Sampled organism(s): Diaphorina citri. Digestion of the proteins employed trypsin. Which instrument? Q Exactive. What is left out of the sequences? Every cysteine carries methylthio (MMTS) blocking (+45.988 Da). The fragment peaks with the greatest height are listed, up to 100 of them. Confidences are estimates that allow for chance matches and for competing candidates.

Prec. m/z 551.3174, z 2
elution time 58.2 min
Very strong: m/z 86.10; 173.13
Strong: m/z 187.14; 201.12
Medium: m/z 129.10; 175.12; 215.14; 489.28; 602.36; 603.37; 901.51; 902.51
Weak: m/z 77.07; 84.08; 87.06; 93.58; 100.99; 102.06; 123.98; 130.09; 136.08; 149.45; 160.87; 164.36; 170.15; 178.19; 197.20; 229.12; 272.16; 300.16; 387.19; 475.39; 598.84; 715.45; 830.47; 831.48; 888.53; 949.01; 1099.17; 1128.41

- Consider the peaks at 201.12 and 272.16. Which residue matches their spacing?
  The observed gap, 71.04, agrees with the residue mass of alanine (A), 71.04.

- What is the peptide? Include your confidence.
  SLADLLTNVR (high)

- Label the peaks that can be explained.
  175.12 -> y1 +R | 489.28 -> y4 +TNV | 602.36 -> y5 +L | 715.45 -> y6 +L | 830.47 -> y7 +D | 901.51 -> y8 +A | 201.12 -> b2 +SL | 272.16 -> b3 +A | 387.19 -> b4 +D | 173.13 -> a2 | 187.14 -> internal LT-28 | 215.14 -> internal LT | 229.12 -> internal DL | 300.16 -> internal LAD | 86.10 -> immonium L/I | 87.06 -> immonium N

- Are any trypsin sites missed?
  No site was missed.